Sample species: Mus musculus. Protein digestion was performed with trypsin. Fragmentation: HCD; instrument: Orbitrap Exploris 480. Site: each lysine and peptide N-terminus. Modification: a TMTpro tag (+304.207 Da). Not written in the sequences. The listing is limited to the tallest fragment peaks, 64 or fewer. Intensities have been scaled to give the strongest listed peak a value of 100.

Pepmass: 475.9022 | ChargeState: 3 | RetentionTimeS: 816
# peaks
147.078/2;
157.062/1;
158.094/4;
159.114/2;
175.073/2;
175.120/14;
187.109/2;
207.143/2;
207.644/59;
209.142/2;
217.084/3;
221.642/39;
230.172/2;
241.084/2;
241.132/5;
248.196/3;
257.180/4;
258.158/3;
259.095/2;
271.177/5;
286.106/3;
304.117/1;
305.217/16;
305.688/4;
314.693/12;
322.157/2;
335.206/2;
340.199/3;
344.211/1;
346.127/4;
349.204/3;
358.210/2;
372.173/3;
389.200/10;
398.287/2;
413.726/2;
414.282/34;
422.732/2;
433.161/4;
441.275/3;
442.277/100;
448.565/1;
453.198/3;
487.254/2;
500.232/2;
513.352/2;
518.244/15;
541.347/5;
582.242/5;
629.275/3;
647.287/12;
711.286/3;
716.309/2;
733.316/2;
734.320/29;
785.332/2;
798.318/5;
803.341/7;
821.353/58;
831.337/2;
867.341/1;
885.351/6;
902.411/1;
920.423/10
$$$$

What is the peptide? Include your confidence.
HVSSEEMM[Oxidation]R 0.85; or HVSSEEM[Oxidation]MR 0.10

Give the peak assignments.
[(147.08, "int. SS-CO"), (157.06, "int. SS-H2O"), (158.09, "y1-NH3"), (159.11, "int. VS-CO"), (175.07, "int. SS"), (175.12, "y1"), (187.11, "int. VS"), (217.08, "int. SE"), (221.64, "b1++"), (241.08, "int. EE-H2O"), (258.16, "y2-CH4SO"), (259.10, "int. EE"), (271.18, "b2++"), (286.11, "int. SSE-H2O"), (304.12, "int. SSE"), (305.22, "intact tag"), (305.69, "b3-H2O++"), (314.69, "b3++"), (322.16, "y2"), (346.13, "int. SEE"), (349.20, "b4-H2O++"), (358.21, "b4++"), (389.20, "y3-CH4SO"), (413.73, "b5-H2O++"), (414.28, "a1"), (422.73, "b5++"), (433.16, "int. SSEE"), (442.28, "b1"), (453.20, "y3"), (487.25, "b6++"), (513.35, "a2"), (518.24, "y4-CH4SO"), (541.35, "b2"), (582.24, "y4"), (647.29, "y5-CH4SO"), (711.29, "y5"), (734.32, "y6-CH4SO"), (798.32, "y6"), (821.35, "y7-CH4SO"), (867.34, "y7-H2O"), (885.35, "y7"), (920.42, "y8-CH4SO")]